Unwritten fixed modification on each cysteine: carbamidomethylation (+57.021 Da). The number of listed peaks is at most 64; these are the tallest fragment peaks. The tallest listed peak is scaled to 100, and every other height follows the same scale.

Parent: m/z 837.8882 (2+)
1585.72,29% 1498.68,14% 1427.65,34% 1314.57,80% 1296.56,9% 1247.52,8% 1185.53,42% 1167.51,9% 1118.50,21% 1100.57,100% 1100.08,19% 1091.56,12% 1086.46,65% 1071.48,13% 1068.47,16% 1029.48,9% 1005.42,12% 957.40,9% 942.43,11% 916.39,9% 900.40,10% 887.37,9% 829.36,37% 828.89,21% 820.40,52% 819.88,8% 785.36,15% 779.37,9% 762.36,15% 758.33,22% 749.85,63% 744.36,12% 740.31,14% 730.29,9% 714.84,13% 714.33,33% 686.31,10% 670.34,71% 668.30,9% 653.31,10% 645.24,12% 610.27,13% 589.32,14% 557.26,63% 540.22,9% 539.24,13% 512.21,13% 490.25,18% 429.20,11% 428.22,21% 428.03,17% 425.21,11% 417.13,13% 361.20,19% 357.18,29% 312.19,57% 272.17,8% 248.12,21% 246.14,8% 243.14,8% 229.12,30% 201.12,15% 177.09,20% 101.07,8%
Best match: DLQAEIDDGEVEIASA
Match confidence: almost certain, 99%
PTMs: none
Elemental formula: C69H111N17O31
Calculated mass: 1673.7632 Da
Error: -0.8 ppm
Matched intensity: 54%
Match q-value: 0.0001
Neutral mass: 1673.762 Da
Assigned peaks:
1585.72,29%[b15+] 1498.68,14%[b14+] 1427.65,34%[b13+] 1314.57,80%[b12+] 1296.56,9%[b12-H2O+] 1247.52,8%[unassigned] 1185.53,42%[b11+] 1167.51,9%[b11-H2O+] 1118.50,21%[unassigned] 1100.57,100%[unassigned] 1100.08,19%[unassigned] 1091.56,12%[unassigned] 1086.46,65%[b10+] 1071.48,13%[unassigned] 1068.47,16%[b10-H2O+] 1029.48,9%[unassigned] 1005.42,12%[y10+] 957.40,9%[b9+] 942.43,11%[unassigned] 916.39,9%[unassigned] 900.40,10%[b8+] 887.37,9%[unassigned] 829.36,37%[p-NH3++] 828.89,21%[p-H2O++] 820.40,52%[unassigned] 819.88,8%[unassigned] 785.36,15%[b7+] 779.37,9%[unassigned] 762.36,15%[unassigned] 758.33,22%[unassigned] 749.85,63%[unassigned] 744.36,12%[unassigned] 740.31,14%[unassigned] 730.29,9%[unassigned] 714.84,13%[unassigned] 714.33,33%[unassigned] 686.31,10%[unassigned] 670.34,71%[b6+] 668.30,9%[unassigned] 653.31,10%[b6-NH3+] 645.24,12%[unassigned] 610.27,13%[unassigned] 589.32,14%[y6+] 557.26,63%[b5+] 540.22,9%[b5-NH3+] 539.24,13%[b5-H2O+] 512.21,13%[unassigned] 490.25,18%[y5+] 429.20,11%[unassigned] 428.22,21%[b4+] 428.03,17%[unassigned] 425.21,11%[unassigned] 417.13,13%[int DDGE] 361.20,19%[y4+] 357.18,29%[b3+] 312.19,57%[unassigned] 272.17,8%[unassigned] 248.12,21%[y3+] 246.14,8%[unassigned] 243.14,8%[int EI] 229.12,30%[b2+] 201.12,15%[unassigned] 177.09,20%[y2+] 101.07,8%[unassigned]

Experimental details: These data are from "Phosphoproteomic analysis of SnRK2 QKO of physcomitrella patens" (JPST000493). Experimental condition: organism: Physcomitrella patens. Proteins were digested with trypsin. Data were collected on TripleTOF 5600.